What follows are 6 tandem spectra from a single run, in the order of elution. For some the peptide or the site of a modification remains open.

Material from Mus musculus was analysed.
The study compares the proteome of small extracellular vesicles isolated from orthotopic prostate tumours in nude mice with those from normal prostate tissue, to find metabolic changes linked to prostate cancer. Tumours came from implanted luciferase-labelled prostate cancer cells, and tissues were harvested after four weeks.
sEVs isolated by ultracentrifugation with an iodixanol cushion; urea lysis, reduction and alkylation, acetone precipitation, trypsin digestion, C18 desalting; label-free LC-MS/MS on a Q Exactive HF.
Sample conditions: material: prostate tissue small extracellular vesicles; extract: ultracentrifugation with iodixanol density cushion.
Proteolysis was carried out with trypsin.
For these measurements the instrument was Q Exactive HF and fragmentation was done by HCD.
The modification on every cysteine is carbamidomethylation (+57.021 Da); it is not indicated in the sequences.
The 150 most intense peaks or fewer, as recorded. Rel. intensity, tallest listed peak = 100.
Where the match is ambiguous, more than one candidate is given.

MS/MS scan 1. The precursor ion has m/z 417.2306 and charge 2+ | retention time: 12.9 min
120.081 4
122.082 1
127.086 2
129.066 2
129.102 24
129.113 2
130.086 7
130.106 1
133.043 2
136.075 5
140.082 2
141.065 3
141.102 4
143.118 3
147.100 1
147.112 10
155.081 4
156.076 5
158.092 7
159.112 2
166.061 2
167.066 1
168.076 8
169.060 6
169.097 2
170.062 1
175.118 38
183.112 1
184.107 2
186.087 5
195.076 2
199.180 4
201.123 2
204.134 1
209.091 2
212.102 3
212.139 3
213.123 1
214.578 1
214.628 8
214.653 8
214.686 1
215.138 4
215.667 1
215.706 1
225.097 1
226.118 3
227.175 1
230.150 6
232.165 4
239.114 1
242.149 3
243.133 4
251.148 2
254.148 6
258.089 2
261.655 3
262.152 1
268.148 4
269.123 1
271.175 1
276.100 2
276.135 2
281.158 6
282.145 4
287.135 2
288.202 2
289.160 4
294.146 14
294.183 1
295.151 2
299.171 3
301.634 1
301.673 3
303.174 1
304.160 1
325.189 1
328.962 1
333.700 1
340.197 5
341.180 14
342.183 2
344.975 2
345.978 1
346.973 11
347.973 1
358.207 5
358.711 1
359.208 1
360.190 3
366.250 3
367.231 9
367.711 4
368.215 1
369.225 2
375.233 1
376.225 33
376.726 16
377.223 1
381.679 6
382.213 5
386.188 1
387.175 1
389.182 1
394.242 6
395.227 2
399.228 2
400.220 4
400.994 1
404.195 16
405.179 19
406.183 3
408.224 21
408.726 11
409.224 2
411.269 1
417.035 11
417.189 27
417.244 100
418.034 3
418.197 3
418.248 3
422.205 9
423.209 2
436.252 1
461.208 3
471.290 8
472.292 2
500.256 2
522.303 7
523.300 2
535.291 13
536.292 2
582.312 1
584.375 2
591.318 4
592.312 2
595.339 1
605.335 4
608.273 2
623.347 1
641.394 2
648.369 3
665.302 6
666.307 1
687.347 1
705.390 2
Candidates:
1. QGLIQM(ox)K: almost certain, 99%
Ion assignments: 129.102 = y1-18, 408.224 = p-18^2, 405.179 = y3-17, 404.195 = y3-18, 294.146 = y2, 535.291 = y4, 408.726 = p-18^2+i, 147.112 = y1, 422.205 = y3, 471.290 = y4-64, 168.076 = b2-18, 158.092 = a2, 130.086 = y1-17, 522.303 = b5-18, 394.242 = b4-18, 169.060 = b2-17, 281.158 = b3-18, 230.150 = y2-64, 358.207 = y3-64, 186.087 = b2, 282.145 = b3-17, 268.148 = y4^2, 299.171 = b3, 648.369 = y5, 406.183 = y3-17+i, 641.394 = y6-64, 584.375 = y5-64, 472.292 = y4-64+i, 536.292 = y4+i, 395.227 = b4-17, 705.390 = y6, 423.209 = y3+i, 295.151 = y2+i, 409.224 = p-18^2+2i, 276.135 = y2-18, 687.347 = b6, 130.106 = y1-18+i, 359.208 = y3-64+i, 271.175 = a3, 623.347 = b6-64, 389.182 = internal IQM(ox), 170.062 = b2-17+i

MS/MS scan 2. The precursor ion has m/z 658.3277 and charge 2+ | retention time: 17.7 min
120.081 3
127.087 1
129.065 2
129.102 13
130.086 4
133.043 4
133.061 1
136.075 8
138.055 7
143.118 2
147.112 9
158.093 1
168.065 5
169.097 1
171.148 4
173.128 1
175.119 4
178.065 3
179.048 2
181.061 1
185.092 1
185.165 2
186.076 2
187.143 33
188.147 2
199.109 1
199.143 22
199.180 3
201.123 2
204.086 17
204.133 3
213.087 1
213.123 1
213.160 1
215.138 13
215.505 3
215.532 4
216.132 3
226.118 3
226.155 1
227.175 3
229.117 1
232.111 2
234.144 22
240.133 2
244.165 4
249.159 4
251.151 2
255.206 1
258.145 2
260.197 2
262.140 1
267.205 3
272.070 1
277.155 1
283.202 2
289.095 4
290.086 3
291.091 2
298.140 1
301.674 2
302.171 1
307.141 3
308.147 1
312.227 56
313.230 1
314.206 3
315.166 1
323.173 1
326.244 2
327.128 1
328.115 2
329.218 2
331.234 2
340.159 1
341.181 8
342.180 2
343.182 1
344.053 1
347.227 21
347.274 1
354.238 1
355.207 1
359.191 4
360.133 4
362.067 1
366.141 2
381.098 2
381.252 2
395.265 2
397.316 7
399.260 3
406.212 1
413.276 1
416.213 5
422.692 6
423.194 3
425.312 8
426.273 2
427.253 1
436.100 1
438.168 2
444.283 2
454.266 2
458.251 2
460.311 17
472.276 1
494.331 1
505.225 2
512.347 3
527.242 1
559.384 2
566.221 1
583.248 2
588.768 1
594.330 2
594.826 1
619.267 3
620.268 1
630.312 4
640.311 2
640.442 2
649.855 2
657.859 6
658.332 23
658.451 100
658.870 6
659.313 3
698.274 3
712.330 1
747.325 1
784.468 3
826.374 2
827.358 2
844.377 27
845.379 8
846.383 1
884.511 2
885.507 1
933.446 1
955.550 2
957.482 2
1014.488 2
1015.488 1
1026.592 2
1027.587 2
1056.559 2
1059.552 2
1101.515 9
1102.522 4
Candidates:
1. TLSGLPQNNEDK: almost certain, 99%
Ion assignments: 187.143 = a2, 844.377 = y7, 129.102 = y1-18, 215.138 = b2, 147.112 = y1, 1101.515 = y10, 845.379 = y7+i, 341.181 = b4-18, 422.692 = y7^2, 1102.522 = y10+i, 359.191 = b4, 130.086 = y1-17, 619.267 = y5, 698.274 = internal PQNNED, 423.194 = y7^2+i, 258.145 = internal LSG, 827.358 = y7-17, 444.283 = a5, 1014.488 = y9, 188.147 = a2+i, 454.266 = b5-18, 240.133 = internal LSG-18, 826.374 = y7-18, 583.248 = internal PQNNE, 505.225 = y4, 302.171 = b3, 472.276 = b5, 262.140 = y2, 1015.488 = y9+i, 620.268 = y5+i, 846.383 = y7+2i, 747.325 = y6, 340.159 = internal PQN

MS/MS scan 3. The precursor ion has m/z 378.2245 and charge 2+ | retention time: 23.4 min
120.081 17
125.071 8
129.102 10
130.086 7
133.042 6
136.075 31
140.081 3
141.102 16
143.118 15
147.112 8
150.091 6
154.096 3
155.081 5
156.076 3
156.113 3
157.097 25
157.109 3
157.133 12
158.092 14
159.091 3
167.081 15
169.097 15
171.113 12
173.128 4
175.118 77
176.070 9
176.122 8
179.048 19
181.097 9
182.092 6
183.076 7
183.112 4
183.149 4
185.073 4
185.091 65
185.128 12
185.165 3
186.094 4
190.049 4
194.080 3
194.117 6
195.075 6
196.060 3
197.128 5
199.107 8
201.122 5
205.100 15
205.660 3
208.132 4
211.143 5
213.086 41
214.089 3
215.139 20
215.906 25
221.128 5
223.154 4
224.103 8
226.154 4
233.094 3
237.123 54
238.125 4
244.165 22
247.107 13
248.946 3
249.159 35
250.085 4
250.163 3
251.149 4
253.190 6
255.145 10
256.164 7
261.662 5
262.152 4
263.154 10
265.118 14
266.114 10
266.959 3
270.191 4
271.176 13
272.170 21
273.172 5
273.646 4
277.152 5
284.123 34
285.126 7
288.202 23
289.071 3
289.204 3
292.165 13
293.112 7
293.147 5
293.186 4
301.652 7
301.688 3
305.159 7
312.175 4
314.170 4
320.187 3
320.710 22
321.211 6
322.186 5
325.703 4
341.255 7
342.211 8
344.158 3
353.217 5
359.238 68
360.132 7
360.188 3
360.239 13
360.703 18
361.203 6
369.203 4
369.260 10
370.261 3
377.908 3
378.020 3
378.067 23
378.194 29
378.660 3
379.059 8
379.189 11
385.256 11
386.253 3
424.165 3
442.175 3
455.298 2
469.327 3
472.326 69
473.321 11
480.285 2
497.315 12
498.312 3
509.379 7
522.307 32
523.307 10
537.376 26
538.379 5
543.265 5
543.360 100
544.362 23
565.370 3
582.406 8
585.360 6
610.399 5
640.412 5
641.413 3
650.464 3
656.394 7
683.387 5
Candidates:
1. DPAIALR: about even, 50%
2. DPALALR: about even, 50%
Mass alone cannot separate the I and L versions.
Ion assignments, assuming the first: 543.360 = y5, 175.118 = y1, 472.326 = y4, 359.238 = y3, 185.091 = a2, 213.086 = b2, 284.123 = b3, 288.202 = y2, 544.362 = y5+i, 320.710 = y6^2, 158.092 = y1-17, 271.176 = y2-17, 360.239 = y3+i, 266.114 = b3-18, 342.211 = y3-17, 176.122 = y1+i, 256.164 = internal AIA, 285.126 = b3+i, 321.211 = y6^2+i, 195.075 = b2-18, 353.217 = internal PAIA, 640.412 = y6, 270.191 = y2-18, 186.094 = a2+i, 641.413 = y6+i, 157.109 = y1-18, 214.089 = b2+i, 289.204 = y2+i, 455.298 = y4-17

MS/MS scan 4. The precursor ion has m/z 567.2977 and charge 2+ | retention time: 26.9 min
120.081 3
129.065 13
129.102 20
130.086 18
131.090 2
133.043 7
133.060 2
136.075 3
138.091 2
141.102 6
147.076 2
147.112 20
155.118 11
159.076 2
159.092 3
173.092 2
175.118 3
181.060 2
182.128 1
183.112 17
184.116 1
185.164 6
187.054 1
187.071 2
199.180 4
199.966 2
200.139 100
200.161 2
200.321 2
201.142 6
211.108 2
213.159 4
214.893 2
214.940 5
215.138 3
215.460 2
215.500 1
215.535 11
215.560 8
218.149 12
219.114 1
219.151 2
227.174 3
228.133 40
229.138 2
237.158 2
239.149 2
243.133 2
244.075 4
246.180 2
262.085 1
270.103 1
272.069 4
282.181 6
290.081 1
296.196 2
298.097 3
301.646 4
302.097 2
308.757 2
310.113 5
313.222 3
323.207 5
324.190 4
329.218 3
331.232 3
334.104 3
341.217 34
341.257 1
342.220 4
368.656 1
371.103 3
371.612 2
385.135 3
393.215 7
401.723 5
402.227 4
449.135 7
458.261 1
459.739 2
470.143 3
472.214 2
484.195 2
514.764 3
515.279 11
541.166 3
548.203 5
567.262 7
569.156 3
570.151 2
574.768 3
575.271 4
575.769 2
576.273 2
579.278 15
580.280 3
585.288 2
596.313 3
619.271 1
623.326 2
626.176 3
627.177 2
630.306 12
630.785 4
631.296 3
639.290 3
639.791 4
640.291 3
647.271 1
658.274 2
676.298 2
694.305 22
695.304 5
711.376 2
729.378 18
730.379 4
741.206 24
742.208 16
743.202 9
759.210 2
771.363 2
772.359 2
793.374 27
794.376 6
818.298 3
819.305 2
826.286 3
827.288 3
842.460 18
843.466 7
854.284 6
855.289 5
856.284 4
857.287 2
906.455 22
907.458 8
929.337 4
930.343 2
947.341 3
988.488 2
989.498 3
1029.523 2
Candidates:
1. NLLVDGEM(ox)VK: almost certain, 99%
Ion assignments: 200.139 = a2, 228.133 = b2, 341.217 = b3, 793.374 = y7, 906.455 = y8, 694.305 = y6, 129.102 = y1-18, 147.112 = y1, 842.460 = y8-64, 130.086 = y1-17, 729.378 = y7-64, 579.278 = y5, 630.306 = y6-64, 515.279 = y5-64, 907.458 = y8+i, 843.466 = y8-64+i, 449.135 = internal DGEM(ox), 393.215 = y3, 201.142 = a2+i, 794.376 = y7+i, 185.164 = internal LV-28, 323.207 = b3-18, 695.304 = y6+i, 342.220 = b3+i, 730.379 = y7-64+i, 324.190 = b3-17, 199.180 = internal LL-28, 213.159 = internal LV, 329.218 = y3-64, 580.280 = y5+i, 334.104 = internal GEM(ox), 313.222 = a3, 227.174 = internal LL, 302.097 = internal DGE, 131.090 = y1-17+i, 246.180 = y2, 211.108 = b2-17, 229.138 = b2+i, 676.298 = y6-18, 187.071 = internal GE, 159.076 = internal GE-28, 458.261 = y4-64

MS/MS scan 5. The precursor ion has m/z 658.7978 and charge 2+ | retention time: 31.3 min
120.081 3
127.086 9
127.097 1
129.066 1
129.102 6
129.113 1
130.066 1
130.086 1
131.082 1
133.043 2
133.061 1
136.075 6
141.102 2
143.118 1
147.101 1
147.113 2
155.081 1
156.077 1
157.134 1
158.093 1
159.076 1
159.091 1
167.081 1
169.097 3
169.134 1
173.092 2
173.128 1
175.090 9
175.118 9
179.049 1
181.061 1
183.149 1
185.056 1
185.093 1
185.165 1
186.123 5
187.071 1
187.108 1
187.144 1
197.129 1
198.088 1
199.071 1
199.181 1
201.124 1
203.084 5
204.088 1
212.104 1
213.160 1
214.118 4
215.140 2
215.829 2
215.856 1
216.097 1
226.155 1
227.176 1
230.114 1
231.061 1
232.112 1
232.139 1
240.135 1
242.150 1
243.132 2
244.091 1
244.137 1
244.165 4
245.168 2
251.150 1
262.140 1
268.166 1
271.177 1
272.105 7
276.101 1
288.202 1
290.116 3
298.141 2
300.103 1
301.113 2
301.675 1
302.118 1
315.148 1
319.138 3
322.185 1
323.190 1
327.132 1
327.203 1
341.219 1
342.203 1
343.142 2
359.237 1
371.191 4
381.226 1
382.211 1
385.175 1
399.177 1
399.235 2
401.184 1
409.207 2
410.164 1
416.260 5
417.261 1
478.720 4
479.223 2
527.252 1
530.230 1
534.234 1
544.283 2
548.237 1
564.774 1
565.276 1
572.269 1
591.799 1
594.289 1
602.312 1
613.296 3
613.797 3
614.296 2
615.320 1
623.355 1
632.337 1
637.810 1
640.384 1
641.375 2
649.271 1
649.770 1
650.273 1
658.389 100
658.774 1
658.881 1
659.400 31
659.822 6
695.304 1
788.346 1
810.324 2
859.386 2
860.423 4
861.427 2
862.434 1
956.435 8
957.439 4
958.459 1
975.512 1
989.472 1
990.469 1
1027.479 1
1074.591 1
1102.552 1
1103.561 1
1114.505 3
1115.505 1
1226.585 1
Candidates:
1. AMSAPAESYFDK: almost certain, 99%
Ion assignments: 175.090 = a2, 956.435 = y8, 272.105 = b3-18, 129.102 = y1-18, 136.075 = Y immonium, 203.084 = b2, 478.720 = y8^2, 957.439 = y8+i, 1114.505 = y10, 120.081 = F immonium, 290.116 = b3, 147.113 = y1, 479.223 = y8^2+i, 859.386 = y7, 298.141 = internal PAE, 343.142 = b4-18, 409.207 = y3, 1115.505 = y10+i, 788.346 = y6, 130.086 = y1-17, 385.175 = internal PAES, 572.269 = y4, 1027.479 = y9, 262.140 = y2, 204.088 = b2+i, 548.237 = internal PAESY, 240.135 = internal APA, 695.304 = internal PAESYF

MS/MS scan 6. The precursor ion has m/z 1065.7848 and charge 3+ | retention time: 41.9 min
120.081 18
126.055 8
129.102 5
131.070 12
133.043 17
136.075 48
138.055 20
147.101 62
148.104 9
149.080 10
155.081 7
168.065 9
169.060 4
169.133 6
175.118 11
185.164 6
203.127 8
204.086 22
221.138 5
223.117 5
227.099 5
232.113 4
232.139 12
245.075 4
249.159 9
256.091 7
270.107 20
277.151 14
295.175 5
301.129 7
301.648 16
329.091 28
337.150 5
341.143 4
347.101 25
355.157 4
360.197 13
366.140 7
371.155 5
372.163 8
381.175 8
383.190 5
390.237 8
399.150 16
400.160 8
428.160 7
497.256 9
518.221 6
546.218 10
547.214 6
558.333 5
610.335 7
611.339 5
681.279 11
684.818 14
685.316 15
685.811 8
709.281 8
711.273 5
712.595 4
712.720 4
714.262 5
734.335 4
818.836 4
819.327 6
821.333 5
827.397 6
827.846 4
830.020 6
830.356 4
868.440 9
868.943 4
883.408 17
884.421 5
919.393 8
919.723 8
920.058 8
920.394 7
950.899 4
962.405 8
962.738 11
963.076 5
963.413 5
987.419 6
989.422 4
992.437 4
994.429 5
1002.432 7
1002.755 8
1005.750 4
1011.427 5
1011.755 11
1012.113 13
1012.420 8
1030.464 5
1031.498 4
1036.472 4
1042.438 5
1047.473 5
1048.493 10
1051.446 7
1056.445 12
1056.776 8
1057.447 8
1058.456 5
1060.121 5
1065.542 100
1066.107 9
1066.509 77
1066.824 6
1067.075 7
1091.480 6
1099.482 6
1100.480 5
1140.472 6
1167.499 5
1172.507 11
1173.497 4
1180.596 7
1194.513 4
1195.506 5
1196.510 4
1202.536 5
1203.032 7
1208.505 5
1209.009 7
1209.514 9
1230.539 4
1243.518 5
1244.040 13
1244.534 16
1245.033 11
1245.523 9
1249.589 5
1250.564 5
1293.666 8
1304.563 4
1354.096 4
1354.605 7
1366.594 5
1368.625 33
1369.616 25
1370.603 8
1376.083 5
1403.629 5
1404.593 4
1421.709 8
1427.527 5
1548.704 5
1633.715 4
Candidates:
1. EGCVCDAGFVLSGDTCVPVGQCGCLHQGR: highly likely, 90%
Ion assignments: 1368.625 = y12, 329.091 = b3-18, 347.101 = b3, 120.081 = F immonium, 133.043 = C(cam) immonium, 685.316 = y12^2+i, 684.818 = y12^2, 360.197 = y3, 232.139 = y2, 1172.507 = y10, 175.118 = y1, 497.256 = y4, 610.335 = y5, 1203.032 = y22^2+i, 428.160 = b4-18, 987.419 = y8, 827.397 = y7, 994.429 = y18^2, 1060.121 = p-17^3, 1366.594 = y25-18^2, 1202.536 = y22^2, 611.339 = y5+i, 1208.505 = b11, 950.899 = y17^2, 169.060 = b2-18